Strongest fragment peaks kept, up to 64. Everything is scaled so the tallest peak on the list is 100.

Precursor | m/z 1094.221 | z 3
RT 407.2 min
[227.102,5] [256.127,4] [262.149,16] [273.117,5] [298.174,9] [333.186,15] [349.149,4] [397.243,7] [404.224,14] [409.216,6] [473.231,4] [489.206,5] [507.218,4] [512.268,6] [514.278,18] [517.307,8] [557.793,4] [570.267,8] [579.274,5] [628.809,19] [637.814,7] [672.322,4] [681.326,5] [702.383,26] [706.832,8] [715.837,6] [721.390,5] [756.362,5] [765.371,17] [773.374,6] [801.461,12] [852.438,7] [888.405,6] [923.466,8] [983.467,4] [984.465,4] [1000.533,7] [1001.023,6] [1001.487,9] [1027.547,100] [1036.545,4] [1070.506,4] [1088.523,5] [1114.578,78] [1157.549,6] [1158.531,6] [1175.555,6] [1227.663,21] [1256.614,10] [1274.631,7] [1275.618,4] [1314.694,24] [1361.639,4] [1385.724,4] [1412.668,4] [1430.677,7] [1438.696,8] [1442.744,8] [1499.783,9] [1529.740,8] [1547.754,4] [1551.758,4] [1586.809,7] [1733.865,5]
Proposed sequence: SPLVDNFDLSSVSSVFSGGASLSPEVGQLAASR
P(correct): 99%
Modifications: none; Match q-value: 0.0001; Protein match: 4-coumarate--CoA ligase (TRIADDRAFT_37979, B3S1W0); Neutral mass: 3279.641 Da
Peak annotations: 227.102 int. PE | 262.149 y2 | 273.117 int. SGGA | 298.174 b3 | 333.186 y3 | 349.149 int. FSGG | 397.243 b4 | 404.224 y4 | 512.268 b5 | 514.278 y10²⁺ | 517.307 y5 | 557.793 y11²⁺ | 702.383 y7 | 773.374 b7 | 801.461 y8 | 888.405 b8 | 983.467 b9-H2O | 984.465 b9-NH3 | 1001.487 b9 | 1027.547 y10 | 1070.506 b10-H2O | 1088.523 b10 | 1114.578 y11 | 1157.549 b11-H2O | 1158.531 b11-NH3 | 1175.555 b11 | 1227.663 y12 | 1256.614 b12-H2O | 1274.631 b12 | 1314.694 y13 | 1361.639 b13 | 1385.724 y14 | 1430.677 b14-H2O | 1442.744 y15 | 1499.783 y16 | 1529.740 b15-H2O | 1547.754 b15 | 1586.809 y17 | 1733.865 y18
Apparently also in the isolation window: FSTGDQIDDTALAMQALFSR/2 at m/z 1094.02, with 409.216 y3 | 721.390 y6 | 852.438 y7 | 923.466 y8 | 1438.696 y13

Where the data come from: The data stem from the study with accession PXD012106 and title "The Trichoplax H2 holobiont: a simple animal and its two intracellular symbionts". Sample organism: Trichoplax sp. H2. The sample: material: whole animals. Digestion was done with trypsin. Acquisition details: instrument Q Exactive, fragmentation HCD.